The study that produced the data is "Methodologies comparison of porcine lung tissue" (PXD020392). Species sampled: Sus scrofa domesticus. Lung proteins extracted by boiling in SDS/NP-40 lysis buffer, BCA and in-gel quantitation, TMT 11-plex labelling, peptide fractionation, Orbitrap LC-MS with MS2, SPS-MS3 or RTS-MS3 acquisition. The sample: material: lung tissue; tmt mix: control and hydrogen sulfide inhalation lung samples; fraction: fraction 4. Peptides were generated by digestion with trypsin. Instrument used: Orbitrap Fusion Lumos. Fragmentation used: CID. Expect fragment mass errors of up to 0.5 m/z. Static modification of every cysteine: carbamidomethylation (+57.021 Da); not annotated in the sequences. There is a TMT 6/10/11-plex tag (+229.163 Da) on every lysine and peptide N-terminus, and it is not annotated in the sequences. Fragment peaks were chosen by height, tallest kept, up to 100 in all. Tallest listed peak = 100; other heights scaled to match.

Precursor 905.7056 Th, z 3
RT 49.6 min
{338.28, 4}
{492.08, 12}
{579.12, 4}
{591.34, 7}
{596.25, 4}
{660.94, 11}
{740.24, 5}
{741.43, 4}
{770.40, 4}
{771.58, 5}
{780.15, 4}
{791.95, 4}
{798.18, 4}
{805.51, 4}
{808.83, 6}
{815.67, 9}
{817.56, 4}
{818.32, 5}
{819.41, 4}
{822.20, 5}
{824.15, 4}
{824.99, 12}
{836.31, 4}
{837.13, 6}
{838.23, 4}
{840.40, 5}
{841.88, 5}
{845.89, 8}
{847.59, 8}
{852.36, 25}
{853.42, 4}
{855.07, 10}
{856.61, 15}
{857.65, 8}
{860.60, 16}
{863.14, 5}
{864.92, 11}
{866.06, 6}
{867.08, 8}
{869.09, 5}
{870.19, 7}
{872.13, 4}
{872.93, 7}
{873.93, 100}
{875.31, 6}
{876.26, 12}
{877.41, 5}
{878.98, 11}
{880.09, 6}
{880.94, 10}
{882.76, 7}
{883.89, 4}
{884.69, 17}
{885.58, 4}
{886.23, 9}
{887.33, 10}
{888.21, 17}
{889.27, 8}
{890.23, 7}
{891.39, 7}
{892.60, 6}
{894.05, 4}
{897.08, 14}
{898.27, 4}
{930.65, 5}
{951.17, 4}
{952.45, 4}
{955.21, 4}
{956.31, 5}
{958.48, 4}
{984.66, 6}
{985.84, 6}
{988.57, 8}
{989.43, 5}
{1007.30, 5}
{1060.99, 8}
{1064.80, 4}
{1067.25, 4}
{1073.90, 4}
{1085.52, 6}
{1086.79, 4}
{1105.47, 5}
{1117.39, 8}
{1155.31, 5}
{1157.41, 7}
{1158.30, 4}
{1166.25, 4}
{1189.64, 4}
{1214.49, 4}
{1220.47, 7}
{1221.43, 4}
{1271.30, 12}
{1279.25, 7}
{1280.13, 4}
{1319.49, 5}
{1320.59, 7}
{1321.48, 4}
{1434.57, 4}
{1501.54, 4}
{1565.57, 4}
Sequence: YSCEQPYYYM[+15.9949]ETDGSEEYR
How sure: 90%
Modifications: oxidation on M10
Chemical formula: C115[13C]4H164N25[15N]O43S2
Calculated monoisotopic mass: 2714.0992 Da
Error: -1.5 ppm
Backbone bonds with an ion: 9 of 18
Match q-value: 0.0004
Observed mass: 2714.095 Da
Order not fixed by the main ion series: Y1-Y7, Y9-M10, G14-S15
Fragment matches: 338.28 (y2); 596.25 (y4); 660.94 (b8(2+)); 740.24 (y6); 815.67 (b10(2+)); 852.36 (y13-18(2+)); 855.07 (y7); 956.31 (y8); 988.57 (b13(2+)); 1085.52 (y9); 1157.41 (b7); 1158.30 (b7 M+1); 1271.30 (b18(2+)); 1320.59 (b8); 1321.48 (b8 M+1)